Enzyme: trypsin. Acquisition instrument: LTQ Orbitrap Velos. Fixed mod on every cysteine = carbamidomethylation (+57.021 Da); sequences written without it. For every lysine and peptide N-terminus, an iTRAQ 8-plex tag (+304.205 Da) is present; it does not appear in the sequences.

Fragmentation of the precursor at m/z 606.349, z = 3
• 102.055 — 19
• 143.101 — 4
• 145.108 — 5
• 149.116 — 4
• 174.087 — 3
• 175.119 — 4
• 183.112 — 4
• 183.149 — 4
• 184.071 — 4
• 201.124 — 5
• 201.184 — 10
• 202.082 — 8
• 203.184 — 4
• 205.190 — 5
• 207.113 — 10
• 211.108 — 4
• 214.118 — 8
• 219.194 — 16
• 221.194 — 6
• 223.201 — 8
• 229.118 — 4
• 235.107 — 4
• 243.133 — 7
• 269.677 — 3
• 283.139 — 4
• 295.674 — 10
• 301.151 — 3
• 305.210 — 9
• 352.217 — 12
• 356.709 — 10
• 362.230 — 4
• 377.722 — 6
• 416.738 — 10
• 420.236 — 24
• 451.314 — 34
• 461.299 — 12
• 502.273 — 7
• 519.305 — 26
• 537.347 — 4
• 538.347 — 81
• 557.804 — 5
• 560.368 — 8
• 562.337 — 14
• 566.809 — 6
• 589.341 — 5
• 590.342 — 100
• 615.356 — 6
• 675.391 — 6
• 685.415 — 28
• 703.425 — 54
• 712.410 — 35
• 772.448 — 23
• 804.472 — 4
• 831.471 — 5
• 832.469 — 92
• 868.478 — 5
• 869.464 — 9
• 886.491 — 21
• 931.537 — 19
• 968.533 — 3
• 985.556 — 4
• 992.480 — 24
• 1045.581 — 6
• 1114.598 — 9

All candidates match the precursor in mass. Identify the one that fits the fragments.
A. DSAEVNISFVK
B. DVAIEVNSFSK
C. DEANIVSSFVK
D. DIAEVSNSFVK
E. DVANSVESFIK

B
For the b and y ions, the match counts are 2 for A, 16 for B, 2 for C, 4 for D and 4 for E.

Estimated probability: 99%
Labelled peaks: 590.342 [b3] | 832.469 [b5] | 538.347 [y2] | 703.425 [b4] | 451.314 [y1] | 685.415 [y3] | 519.305 [b2] | 420.236 [b1] | 772.448 [y4] | 886.491 [y5] | 102.055 [imm E] | 931.537 [b6] | 207.113 [internal-SF-CO] | 1114.598 [y7] | 869.464 [y5-NH3] | 305.210 [tag ion] | 202.082 [internal-NS] | 214.118 [internal-VN] | 243.133 [internal-IE] | 1045.581 [b7] | 377.722 [y4-H2O++] | 557.804 [y7++] | 868.478 [y5-H2O] | 201.124 [internal-EV-CO] | 804.472 [a5] | 283.139 [internal-VNS-H2O] | 184.071 [internal-NS-H2O] | 211.108 [internal-EV-H2O] | 235.107 [internal-SF] | 985.556 [y6] | 229.118 [internal-EV] | 968.533 [y6-NH3] | 301.151 [internal-VNS] | 269.677 [y2++] | 174.087 [internal-NS-CO]